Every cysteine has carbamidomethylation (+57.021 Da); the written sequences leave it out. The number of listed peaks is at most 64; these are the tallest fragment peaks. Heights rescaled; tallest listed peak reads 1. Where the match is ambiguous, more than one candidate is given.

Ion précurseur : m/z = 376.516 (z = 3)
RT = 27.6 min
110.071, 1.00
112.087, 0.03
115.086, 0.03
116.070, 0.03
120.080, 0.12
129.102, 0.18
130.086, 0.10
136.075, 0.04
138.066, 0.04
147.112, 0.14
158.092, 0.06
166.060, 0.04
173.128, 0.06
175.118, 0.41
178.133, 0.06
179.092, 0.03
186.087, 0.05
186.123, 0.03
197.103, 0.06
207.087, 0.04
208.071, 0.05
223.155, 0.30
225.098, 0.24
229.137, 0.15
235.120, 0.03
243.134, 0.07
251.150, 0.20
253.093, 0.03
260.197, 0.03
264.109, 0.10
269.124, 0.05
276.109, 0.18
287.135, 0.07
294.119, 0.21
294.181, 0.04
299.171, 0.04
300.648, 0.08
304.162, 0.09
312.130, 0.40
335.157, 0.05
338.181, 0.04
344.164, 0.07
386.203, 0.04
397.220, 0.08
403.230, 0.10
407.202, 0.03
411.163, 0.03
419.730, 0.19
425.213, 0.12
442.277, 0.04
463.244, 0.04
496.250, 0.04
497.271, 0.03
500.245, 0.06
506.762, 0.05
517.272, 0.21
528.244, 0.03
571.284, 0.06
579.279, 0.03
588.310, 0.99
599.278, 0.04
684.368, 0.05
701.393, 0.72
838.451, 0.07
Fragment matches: imm. H 110.071; a2+ 223.155; b2+ 251.150; y1-H2O+ 129.102; y1+ 147.112; imm. F 120.080; y1-NH3+ 130.086; b5++ 300.648; b6++ 344.164; b4++ 243.134; b6-H2O++ 335.157; y2+ 294.181; y5-CH4SO+ 579.279; y4+ 528.244
Likeliest peptide: HLPHDSM[+15.9949]FK 0.99
Formula: C50H74N14O14S
From protein: Citrate synthase (CS, A0A6J2D0C5)

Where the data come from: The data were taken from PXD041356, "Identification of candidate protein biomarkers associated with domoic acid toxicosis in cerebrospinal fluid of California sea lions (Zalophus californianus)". Material from Zalophus californianus was analysed. The protein sample was treated with trypsin for digestion. Acquired on Orbitrap Fusion Lumos.